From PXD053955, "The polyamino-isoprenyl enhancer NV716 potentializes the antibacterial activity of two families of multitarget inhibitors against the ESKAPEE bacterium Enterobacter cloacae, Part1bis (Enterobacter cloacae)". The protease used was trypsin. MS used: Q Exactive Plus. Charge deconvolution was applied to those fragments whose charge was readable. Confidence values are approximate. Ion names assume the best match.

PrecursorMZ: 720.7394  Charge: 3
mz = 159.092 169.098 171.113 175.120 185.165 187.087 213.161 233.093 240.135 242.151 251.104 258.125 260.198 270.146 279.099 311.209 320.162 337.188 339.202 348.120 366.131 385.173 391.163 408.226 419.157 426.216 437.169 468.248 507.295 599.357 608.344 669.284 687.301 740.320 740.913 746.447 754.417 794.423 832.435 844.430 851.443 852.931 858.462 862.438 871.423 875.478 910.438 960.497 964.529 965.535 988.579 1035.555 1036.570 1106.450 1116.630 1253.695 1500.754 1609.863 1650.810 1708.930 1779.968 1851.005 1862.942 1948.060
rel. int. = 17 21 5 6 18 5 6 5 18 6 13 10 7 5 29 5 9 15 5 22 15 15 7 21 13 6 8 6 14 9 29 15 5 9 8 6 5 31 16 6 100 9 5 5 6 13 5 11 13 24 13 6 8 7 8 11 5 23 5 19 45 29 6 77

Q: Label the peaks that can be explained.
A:
- 1948.060: y20+
- 1779.968: y18+
- 1851.005: y19+
- 965.535: y20-H2O++
- 1609.863: y16+
- 1708.930: y17+
- 185.165: a2+
- 240.135: internal-PAA
- 988.579: y10+
- 1253.695: y12+
- 1116.630: y11+
- 740.913: y15++
- 260.198: y2+
- 746.447: y8+
- 213.161: b2+
- 242.151: internal-AAV
- 468.248: internal-PAAVE
- 339.202: internal-VPAA
- 858.462: y9-NH3+

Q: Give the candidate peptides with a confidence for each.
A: LVPAAVEGGLHQIETASGAVLK (very high)

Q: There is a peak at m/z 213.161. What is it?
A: The m/z 213.161 peak is b2+, meaning the first 2 residues (LV), charge 1+.

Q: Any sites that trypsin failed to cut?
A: No site was missed.